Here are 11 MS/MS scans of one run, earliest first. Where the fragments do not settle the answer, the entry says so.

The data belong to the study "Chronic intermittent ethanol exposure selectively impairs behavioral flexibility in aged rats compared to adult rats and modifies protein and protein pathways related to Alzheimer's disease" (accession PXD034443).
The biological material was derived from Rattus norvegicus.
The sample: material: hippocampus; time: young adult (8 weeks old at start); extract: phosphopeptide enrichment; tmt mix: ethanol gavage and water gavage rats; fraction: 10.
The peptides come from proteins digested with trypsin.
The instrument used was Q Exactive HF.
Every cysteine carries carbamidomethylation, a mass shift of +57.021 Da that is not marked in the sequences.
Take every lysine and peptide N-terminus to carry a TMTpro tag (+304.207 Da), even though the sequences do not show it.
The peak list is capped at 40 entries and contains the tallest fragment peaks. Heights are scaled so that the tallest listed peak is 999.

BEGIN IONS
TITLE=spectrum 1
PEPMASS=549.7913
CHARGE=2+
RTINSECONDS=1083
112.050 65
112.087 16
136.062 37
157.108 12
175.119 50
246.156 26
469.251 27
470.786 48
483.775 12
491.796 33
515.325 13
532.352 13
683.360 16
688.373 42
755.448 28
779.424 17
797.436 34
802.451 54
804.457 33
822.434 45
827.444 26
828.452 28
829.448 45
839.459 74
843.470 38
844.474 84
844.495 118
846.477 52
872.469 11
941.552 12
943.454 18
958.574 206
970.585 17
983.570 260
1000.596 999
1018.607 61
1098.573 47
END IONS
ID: ARPGS[Phospho]AR
Assignment confidence: moderate, 70%
Also possible: none
Identified fragments: 175.119 y1; 1098.573 parent; 755.448 b5-H3PO4; 469.251 y5-H3PO4; 246.156 y2; 112.087 immonium R-NH3; 515.325 b2-NH3; 532.352 b2; 157.108 y1-H2O

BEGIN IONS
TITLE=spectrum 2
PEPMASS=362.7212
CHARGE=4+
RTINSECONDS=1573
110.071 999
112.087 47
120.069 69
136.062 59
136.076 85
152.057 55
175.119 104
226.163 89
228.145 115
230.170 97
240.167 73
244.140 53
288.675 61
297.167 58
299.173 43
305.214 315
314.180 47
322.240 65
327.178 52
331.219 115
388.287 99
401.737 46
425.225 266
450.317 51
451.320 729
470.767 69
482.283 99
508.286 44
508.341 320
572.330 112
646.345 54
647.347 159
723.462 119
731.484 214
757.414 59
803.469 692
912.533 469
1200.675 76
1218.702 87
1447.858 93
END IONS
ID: RLNDHGK
Assignment confidence: low, 45%
Also possible: none
Identified fragments: 110.071 immonium H; 451.320 y1; 803.469 b4; 508.341 y2; 305.214 cleaved tag; 1447.858 parent; 226.163 y1 2+; 470.767 b5 2+; 112.087 immonium R-NH3; 314.180 b5 3+

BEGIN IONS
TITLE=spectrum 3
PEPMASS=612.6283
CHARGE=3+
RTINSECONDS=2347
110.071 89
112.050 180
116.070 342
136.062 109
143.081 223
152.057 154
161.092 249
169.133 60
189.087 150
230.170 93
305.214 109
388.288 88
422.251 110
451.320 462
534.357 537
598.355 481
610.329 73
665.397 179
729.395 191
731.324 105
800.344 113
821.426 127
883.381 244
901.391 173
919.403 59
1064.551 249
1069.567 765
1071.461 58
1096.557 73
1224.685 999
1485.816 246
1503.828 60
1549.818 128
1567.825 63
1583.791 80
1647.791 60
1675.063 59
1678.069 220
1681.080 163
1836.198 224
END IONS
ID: S[Phospho]PSGSPHRSASPER
Assignment confidence: very low, 35%
Also possible: SPSGS[Phospho]PHRSASPER [very low, 15%]; SPS[Phospho]GSPHRSASPER [very low, 5%]
Identified fragments for the first candidate: 800.344 b5; 305.214 cleaved tag; 110.071 immonium H

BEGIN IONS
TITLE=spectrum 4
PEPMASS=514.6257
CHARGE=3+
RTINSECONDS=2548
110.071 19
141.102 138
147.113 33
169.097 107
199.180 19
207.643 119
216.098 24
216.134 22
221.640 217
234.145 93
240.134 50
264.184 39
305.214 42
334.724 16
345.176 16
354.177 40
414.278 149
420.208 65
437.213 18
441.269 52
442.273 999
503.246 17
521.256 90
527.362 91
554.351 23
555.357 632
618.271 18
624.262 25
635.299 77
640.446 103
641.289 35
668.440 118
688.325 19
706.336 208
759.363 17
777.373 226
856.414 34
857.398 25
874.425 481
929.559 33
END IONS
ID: no confident match

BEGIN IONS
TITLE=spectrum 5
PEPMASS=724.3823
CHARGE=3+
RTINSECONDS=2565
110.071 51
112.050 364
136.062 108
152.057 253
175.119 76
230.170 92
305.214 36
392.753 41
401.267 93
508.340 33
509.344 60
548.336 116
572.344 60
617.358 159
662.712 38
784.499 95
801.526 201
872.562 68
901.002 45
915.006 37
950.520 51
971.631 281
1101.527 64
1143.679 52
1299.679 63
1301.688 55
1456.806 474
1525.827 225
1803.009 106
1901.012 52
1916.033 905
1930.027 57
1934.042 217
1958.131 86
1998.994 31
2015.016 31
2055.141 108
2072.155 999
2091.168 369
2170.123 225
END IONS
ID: no reliable match

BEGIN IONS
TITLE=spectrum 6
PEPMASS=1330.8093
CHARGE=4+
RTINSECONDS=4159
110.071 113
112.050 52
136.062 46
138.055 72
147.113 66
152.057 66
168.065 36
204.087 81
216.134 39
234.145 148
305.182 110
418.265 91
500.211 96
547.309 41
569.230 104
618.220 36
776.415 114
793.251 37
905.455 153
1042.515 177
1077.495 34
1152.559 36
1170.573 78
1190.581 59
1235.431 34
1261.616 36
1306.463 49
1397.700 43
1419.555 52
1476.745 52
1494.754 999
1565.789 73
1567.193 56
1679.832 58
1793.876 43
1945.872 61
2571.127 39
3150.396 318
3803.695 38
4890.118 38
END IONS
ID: none found

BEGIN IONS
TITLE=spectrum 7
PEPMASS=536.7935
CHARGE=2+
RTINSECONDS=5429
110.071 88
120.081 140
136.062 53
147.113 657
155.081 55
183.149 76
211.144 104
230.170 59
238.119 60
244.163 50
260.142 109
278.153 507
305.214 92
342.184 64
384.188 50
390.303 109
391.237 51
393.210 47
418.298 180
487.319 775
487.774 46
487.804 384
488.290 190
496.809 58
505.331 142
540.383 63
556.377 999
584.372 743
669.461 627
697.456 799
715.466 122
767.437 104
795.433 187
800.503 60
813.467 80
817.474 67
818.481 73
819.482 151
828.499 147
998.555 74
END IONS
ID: no reliable match

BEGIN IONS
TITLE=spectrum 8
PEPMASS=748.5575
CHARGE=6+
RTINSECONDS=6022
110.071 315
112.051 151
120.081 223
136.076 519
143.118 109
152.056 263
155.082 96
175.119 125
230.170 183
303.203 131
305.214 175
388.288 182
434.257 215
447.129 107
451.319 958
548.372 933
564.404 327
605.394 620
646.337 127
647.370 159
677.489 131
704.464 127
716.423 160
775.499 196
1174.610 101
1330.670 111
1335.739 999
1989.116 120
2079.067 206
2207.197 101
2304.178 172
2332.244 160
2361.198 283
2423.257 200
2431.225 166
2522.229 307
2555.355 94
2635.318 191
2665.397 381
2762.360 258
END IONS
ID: EPDSSKT[Phospho]PPQRPAPQGCLQYILDCNGIAVGPK
Assignment confidence: low, 40%
Also possible: EPDS[Phospho]SKTPPQRPAPQGCLQYILDCNGIAVGPK [very low, 25%]; EPDSS[Phospho]KTPPQRPAPQGCLQYILDCNGIAVGPK [very low, 20%]
Identified fragments for the first candidate: 1335.739 b7-H3PO4; 451.319 y1; 548.372 y2; 605.394 y3; 136.076 immonium Y; 2665.397 b19-H3PO4; 2522.229 b17; 434.257 b1; 775.499 y5; 2635.318 b18; 305.214 cleaved tag; 303.203 y3 2+; 704.464 y4; 646.337 b3; 447.129 internal-DCNG; 2207.197 b15-H3PO4; 155.082 internal-GP

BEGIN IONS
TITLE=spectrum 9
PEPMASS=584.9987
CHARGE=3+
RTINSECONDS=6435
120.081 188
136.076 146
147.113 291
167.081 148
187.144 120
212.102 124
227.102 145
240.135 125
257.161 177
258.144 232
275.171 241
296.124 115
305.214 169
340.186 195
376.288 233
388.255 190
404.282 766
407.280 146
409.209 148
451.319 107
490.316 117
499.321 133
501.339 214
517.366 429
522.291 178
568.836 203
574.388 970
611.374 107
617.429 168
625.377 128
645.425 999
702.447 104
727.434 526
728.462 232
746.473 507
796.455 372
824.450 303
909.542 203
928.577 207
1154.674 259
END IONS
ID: unassigned

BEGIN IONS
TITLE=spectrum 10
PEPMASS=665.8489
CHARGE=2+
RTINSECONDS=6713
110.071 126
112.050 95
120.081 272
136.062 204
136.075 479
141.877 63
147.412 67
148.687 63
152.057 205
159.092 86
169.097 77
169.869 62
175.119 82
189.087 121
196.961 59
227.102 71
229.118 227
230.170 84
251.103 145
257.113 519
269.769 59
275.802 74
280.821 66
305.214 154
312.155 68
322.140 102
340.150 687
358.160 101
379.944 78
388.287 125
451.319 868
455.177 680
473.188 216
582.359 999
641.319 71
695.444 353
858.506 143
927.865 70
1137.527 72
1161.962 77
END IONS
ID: none found

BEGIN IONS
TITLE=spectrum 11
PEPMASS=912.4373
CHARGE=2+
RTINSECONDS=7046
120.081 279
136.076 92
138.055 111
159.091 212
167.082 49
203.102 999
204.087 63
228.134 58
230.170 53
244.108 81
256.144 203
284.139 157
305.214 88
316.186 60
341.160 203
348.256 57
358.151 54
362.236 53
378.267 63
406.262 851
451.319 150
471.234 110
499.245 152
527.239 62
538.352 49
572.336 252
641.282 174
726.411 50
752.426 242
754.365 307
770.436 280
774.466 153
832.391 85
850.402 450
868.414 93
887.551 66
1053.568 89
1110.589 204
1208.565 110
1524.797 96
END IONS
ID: TPS[Phospho]PTPWGWNLPS
Assignment confidence: high, 90%
Also possible: none
Calculated monoisotopic mass: 1822.8616 Da
Identified fragments: 203.102 y2; 406.262 b1; 850.402 b5-H2O; 754.365 internal-PWGWNL; 770.436 b5-H3PO4; 572.336 b3-H3PO4; 159.091 immonium W; 1110.589 b8-H3PO4; 256.144 internal-PW-CO; 341.160 internal-PWG; 641.282 internal-PWGWN; 284.139 internal-PW; 1208.565 b8; 471.234 internal-GWNL; 868.414 b5; 1053.568 b7-H3PO4; 305.214 cleaved tag; 244.108 internal-WG; 378.267 a1; 527.239 internal-PWGW; 316.186 y3; 228.134 internal-NL; 358.151 internal-GWN